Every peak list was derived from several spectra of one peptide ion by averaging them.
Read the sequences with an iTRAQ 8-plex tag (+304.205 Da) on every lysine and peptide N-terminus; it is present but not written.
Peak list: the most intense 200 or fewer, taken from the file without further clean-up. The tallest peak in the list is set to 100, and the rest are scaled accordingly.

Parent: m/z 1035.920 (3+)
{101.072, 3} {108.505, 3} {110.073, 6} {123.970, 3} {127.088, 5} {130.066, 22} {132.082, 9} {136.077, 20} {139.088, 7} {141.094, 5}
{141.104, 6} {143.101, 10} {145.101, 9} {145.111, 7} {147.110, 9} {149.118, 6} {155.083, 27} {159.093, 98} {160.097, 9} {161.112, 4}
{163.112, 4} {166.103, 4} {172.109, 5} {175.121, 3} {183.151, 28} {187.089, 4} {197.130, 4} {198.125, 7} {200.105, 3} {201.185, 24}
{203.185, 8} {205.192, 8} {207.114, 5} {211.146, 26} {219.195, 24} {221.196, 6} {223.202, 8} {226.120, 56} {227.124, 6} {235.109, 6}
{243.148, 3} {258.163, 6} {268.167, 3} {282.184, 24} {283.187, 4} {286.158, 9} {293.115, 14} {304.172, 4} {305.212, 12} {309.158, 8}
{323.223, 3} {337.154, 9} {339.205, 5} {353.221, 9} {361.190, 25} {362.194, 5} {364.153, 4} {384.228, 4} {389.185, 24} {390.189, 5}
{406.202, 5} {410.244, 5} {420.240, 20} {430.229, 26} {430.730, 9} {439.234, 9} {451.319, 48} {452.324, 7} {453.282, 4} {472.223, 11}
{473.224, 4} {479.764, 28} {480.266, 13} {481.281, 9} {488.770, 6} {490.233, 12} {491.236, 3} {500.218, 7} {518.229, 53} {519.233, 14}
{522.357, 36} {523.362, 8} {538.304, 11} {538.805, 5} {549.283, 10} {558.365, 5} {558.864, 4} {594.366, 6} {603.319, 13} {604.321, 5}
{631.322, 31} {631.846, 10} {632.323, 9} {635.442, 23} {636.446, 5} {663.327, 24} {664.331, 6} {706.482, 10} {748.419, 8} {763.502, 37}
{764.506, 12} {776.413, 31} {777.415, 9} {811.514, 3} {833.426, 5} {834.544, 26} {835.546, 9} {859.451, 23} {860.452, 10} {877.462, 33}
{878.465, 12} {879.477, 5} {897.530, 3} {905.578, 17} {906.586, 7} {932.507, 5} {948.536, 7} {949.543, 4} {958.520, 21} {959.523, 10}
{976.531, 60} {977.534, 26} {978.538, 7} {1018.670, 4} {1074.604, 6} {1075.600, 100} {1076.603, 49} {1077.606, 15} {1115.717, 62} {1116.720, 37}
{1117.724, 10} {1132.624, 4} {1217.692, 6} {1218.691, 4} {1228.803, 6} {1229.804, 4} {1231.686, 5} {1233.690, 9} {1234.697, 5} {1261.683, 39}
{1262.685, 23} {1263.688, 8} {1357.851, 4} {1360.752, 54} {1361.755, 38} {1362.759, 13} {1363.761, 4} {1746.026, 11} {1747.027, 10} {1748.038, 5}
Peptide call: DENITVVWVPGAYELPLAAGALAK
Posterior probability: 99%
Other contenders: none found
Modified residues: only the fixed ones; Calculated mass: 3104.7371 Da; Intensity explained: 76%; From protein: 6,7-dimethyl-8-ribityllumazine synthase (ribE, P61714); Residues: 46-69; Taxon: Escherichia coli; Order taken from the database: P10-Y13
Peak identities: 127.088 int. PG-CO, 136.077 imm(Y), 155.083 int. PG, 159.093 imm(W), 160.097 imm(W) isotope, 183.151 int. LP-CO, 197.130 int. VP, 200.105 int. AAG, 207.114 int. AY-CO, 211.146 int. LP, 226.120 int. PGA, 227.124 int. PGA isotope, 235.109 int. AY, 258.163 int. VW-CO, 282.184 int. PLA, 283.187 int. PLA isotope, 286.158 int. VW, 293.115 int. YE, 305.212 whole tag, 353.221 int. PLAA, 364.153 int. AYE, 389.185 int. PGAY, 390.189 int. PGAY isotope, 406.202 int. YEL, 410.244 int. PLAAG, 420.240 b1+, 451.319 y1+, 452.324 y1+ isotope, 481.281 int. PLAAGA, 518.229 int. PGAYE, 519.233 int. PGAYE isotope, 522.357 y2+, 523.362 y2+ isotope, 549.283 b2+, 558.365 y9++, 558.864 y9++ isotope, 631.322 int. PGAYEL, 632.323 int. PGAYEL isotope, 635.442 y3+, 636.446 y3+ isotope, 663.327 b3+, 664.331 b3+ isotope, 706.482 y4+, 748.419 a4+, 763.502 y5+, 764.506 y5+ isotope, 776.413 b4+, 777.415 b4+ isotope, 834.544 y6+, 835.546 y6+ isotope, 859.451 b5-H2O+, 860.452 b5-H2O+ isotope, 877.462 b5+, 878.465 b5+ isotope, 879.477 b5+ 2nd isotope, 905.578 y7+, 906.586 y7+ isotope, 948.536 a6+, 949.543 a6+ isotope, 958.520 b6-H2O+, 959.523 b6-H2O+ isotope, 976.531 b6+, 977.534 b6+ isotope, 978.538 b6+ 2nd isotope, 1018.670 y8+, 1075.600 b7+, 1076.603 b7+ isotope, 1077.606 b7+ 2nd isotope, 1115.717 y9+, 1116.720 y9+ isotope, 1117.724 y9+ 2nd isotope, 1228.803 y10+, 1229.804 y10+ isotope, 1233.690 a8+, 1234.697 a8+ isotope, 1261.683 b8+, 1262.685 b8+ isotope, 1263.688 b8+ 2nd isotope, 1357.851 y11+, 1360.752 b9+, 1361.755 b9+ isotope, 1362.759 b9+ 2nd isotope, 1363.761 b9+ 3rd isotope, 1746.026 y15+, 1747.027 y15+ isotope, 1748.038 y15+ 2nd isotope

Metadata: The analysed material came from Escherichia coli. Fragmentation method: HCD.